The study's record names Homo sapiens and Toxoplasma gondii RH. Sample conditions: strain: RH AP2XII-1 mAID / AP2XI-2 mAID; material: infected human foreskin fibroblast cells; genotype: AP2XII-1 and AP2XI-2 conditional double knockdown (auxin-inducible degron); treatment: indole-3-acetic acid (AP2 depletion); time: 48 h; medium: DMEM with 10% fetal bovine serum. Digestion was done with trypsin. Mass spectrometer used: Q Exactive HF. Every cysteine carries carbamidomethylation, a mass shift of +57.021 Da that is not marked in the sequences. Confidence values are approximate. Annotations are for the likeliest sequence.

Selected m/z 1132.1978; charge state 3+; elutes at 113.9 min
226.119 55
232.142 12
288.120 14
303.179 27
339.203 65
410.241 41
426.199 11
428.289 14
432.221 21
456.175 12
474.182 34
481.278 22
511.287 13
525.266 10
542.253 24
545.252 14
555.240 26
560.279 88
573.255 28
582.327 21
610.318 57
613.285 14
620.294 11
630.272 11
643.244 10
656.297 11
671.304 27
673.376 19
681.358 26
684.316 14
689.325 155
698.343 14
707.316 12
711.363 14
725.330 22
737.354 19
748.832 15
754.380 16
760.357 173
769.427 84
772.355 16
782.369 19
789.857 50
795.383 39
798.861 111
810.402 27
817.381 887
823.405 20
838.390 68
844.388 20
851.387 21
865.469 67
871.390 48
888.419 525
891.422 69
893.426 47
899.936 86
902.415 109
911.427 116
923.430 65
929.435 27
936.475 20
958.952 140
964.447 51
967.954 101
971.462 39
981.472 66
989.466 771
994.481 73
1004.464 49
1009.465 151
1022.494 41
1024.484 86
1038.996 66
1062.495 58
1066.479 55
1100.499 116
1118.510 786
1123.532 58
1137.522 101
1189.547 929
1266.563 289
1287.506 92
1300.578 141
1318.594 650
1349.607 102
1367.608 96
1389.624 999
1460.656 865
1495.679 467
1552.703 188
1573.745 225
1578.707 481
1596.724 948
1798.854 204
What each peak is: 232.142 -> y2, 303.179 -> y3, 432.221 -> y4, 560.279 -> y5, 689.325 -> y6, 760.357 -> y7, 817.381 -> y8, 888.419 -> y9, 989.466 -> y10, 1118.510 -> y11, 1189.547 -> y12, 1318.594 -> y13, 1389.624 -> y14, 1460.656 -> y15, 1573.745 -> y16, 1798.854 -> y18, 899.936 -> y18^2, 288.120 -> b3, 474.182 -> b5, 573.255 -> b6, 630.272 -> b7, 1009.465 -> b10, 1066.479 -> b11, 1137.522 -> b12, 1266.563 -> b13, 1367.608 -> b14, 684.316 -> b14^2, 1495.679 -> b15, 1596.724 -> b16, 798.861 -> b16^2, 911.427 -> b18^2, 967.954 -> b19^2, 1038.996 -> b21^2, 671.304 -> y6-18, 871.390 -> y9-17, 971.462 -> y10-18, 1100.499 -> y11-18, 1300.578 -> y13-18, 891.422 -> y18-17^2, 456.175 -> b5-18, 555.240 -> b6-18, 1349.607 -> b14-18, 1578.707 -> b16-18, 789.857 -> b16-18^2, 838.390 -> b17-18^2, 902.415 -> b18-18^2, 958.952 -> b19-18^2, 994.481 -> b20-18^2, 981.472 -> a10, 226.119 -> internal PQ, 339.203 -> internal PQL, 410.241 -> internal PQLA, 481.278 -> internal PQLAA, 610.318 -> internal PQLAAE
Proposed sequence: DATGEVGELHGAETQTPQLAAEAETAGAEQEAGR 0.99
Formula: C138H220N42O58
Theoretical neutral mass: 3393.5557 Da
Error: +4.7 ppm
Intensity explained: 89%
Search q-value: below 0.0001
Observed mass: 3393.572 Da